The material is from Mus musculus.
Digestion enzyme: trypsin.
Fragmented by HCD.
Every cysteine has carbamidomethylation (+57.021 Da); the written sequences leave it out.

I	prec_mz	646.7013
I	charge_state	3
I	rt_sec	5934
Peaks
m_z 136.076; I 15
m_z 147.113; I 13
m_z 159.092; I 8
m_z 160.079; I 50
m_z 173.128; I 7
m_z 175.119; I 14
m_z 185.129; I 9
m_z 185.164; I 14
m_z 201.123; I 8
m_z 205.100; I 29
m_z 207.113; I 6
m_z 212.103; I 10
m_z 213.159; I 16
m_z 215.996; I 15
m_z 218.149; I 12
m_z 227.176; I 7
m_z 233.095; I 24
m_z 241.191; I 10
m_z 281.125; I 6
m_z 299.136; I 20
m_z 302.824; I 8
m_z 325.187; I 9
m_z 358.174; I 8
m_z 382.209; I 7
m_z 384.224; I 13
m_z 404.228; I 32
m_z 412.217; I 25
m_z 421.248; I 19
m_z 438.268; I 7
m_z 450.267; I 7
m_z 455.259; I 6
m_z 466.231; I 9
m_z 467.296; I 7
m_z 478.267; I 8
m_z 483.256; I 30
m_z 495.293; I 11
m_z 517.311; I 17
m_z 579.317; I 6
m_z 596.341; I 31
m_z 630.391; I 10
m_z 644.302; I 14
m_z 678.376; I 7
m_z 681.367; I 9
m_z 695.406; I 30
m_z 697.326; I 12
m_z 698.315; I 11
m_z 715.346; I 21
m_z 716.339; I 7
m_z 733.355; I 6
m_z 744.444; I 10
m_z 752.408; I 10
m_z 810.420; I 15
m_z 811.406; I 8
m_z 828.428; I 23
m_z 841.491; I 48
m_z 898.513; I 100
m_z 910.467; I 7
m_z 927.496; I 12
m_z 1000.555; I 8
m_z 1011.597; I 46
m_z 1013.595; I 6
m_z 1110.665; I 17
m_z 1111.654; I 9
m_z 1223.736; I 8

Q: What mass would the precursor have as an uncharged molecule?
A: 1937.082 Da, which is the difference m/z − 1.00728 multiplied by 3.

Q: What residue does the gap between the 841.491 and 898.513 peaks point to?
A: The distance between the peaks is 57.022, which fits the residue mass of glycine (G), 57.021.

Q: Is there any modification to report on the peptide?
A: No modifications to list.

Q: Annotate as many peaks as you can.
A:
m/z 147.113: y1
m/z 159.092: imm. W
m/z 185.129: internal IA
m/z 185.164: internal IV-CO
m/z 201.123: y2-NH3
m/z 205.100: a2
m/z 212.103: internal PN
m/z 213.159: internal IV
m/z 218.149: y2
m/z 227.176: internal LL
m/z 233.095: b2
m/z 281.125: internal PSN-H2O
m/z 299.136: internal PSN
m/z 325.187: internal PNL
m/z 382.209: internal LGPN
m/z 404.228: y3
m/z 412.217: internal PSNI
m/z 421.248: y7++
m/z 438.268: internal PNLL
m/z 483.256: internal PSNIA
m/z 517.311: y4
m/z 596.341: internal PSNIAI
m/z 630.391: y5
m/z 644.302: b6
m/z 697.326: b7-H2O
m/z 698.315: b7-NH3
m/z 715.346: b7
m/z 744.444: y6
m/z 810.420: b8-H2O
m/z 811.406: b8-NH3
m/z 828.428: b8
m/z 841.491: y7
m/z 898.513: y8
m/z 910.467: b9-NH3
m/z 927.496: b9
m/z 1011.597: y9
m/z 1110.665: y10
m/z 1223.736: y11

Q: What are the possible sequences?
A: MTPSNIAIVLGPNLLWAK [99%]

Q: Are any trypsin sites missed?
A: No missed cleavages.

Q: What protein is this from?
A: Rho GTPase-activating protein 17 (Arhgap17, Q3UIA2), residues 394 to 411.

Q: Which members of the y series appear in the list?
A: y1, y2, y3, y4, y5, y6, y7, y8, y9, y10 and y11.

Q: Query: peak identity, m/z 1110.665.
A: m/z 1110.665: y10, the last 10 residues (VLGPNLLWAK), charge 1+.